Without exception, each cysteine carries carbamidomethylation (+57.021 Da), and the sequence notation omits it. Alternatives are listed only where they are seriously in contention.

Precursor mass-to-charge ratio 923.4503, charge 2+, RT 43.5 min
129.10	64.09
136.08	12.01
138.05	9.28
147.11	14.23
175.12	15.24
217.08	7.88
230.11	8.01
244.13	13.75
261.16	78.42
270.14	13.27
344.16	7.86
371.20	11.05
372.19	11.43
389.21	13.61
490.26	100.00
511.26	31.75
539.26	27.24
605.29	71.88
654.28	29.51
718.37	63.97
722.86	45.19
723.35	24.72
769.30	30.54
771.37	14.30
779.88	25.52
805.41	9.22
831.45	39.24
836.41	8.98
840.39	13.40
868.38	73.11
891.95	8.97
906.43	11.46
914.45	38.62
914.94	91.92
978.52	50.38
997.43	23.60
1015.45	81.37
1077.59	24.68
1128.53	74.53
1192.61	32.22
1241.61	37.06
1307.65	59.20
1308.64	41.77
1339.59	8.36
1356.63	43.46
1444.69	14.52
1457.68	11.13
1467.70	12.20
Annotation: {"y1": 147.11, "y2": 261.16, "y3": 389.21, "y4": 490.26, "y5": 605.29, "y6": 718.37, "y7": 831.45, "y8": 978.52, "y9": 1077.59, "y10": 1192.61, "y11": 1307.65, "y12": 1444.69, "y12++": 722.86, "y13++": 779.88, "y14++": 836.41, "b5": 539.26, "b6": 654.28, "b7": 769.30, "b8": 868.38, "b9": 1015.45, "b10": 1128.53, "b11": 1241.61, "b12": 1356.63, "b13": 1457.68, "y1-H2O": 129.10, "y2-NH3": 244.13, "y3-H2O": 371.20, "y3-NH3": 372.19, "y13-NH3++": 771.37, "b3-H2O": 270.14, "b9-H2O": 997.43, "a5": 511.26, "a8": 840.39, "precursor-H2O++": 914.45, "precursor-NH3++": 914.94, "internal DT": 217.08, "internal TQ": 230.11, "internal TQN": 344.16}
Possible sequences:
1. SSLNHDDVFILDTQNK | almost certain
Mods: none
Molecular formula: C79H124N22O29
Calculated mass: 1844.8905 Da
Explained intensity: 90%
Cleavages seen: 14 of 15
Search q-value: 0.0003
Precursor neutral mass: 1844.886 Da
Order not shown by the fragments: none

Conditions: Digestion enzyme: trypsin. For these measurements the instrument was Q Exactive HF.